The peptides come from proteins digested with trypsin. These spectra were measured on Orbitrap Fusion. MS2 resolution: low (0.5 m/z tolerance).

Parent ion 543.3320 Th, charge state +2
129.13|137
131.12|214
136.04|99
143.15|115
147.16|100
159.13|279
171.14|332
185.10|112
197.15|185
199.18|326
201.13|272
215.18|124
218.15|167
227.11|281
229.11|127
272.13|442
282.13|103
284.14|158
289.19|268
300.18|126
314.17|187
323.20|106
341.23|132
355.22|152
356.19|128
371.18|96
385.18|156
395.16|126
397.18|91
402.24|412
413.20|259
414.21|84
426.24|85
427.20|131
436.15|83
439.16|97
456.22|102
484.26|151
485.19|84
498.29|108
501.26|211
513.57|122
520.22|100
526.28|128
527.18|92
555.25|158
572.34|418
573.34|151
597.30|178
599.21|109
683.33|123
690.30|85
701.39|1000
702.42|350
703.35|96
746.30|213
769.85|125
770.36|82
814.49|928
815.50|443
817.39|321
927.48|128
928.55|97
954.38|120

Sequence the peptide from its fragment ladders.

A neutral mass of 1084.649 Da follows from the precursor at m/z 543.3320 with charge 2+.

y-ion ladder, read starting at the C-terminus, from H2O plus a proton (19.018):
y1 147.16: +128.14 = K/Q
y2 218.15: +70.99 = A
y3 289.19: +71.04 = A
y4 402.24: +113.05 = L/I
y5 501.26: +99.02 = V
y6 572.34: +71.08 = A
y7 701.39: +129.05 = E
y8 814.49: +113.10 = L/I
y9 927.48: +112.99 = L/I
Interval from the last y ion to the full peptide (MH+): 158.18 = perhaps A + S, or G + T (order unknown)

b ladder, read from the N-terminal end, beginning with a proton (1.007):
b2 159.13: +158.12 = perhaps A + S, or G + T (order unknown)
b3 272.13: +113.00 = L/I
b4 385.18: +113.05 = L/I

Together the steps give [158.12]LLEAVLAA(K/Q), with each open stretch written as its mass. L is written for L/I.

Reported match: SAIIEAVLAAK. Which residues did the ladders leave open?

158.12: SA, 158.069 by calculation
Peptide mass: 1084.649 Da (calculated).

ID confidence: secure, 99%
Assignments: 147.16 is y1 +K, 218.15 is y2 +A, 289.19 is y3 +A, 402.24 is y4 +L, 501.26 is y5 +V, 572.34 is y6 +A, 701.39 is y7 +E, 814.49 is y8 +I, 927.48 is y9 +I, 159.13 is b2 +SA, 272.13 is b3 +I, 385.18 is b4 +I, 201.13 is y2-NH3, 484.26 is y5-NH3, 131.12 is a2, 573.34 is y6 isotope, 702.42 is y7 isotope, 815.50 is y8 isotope, 928.55 is y9 isotope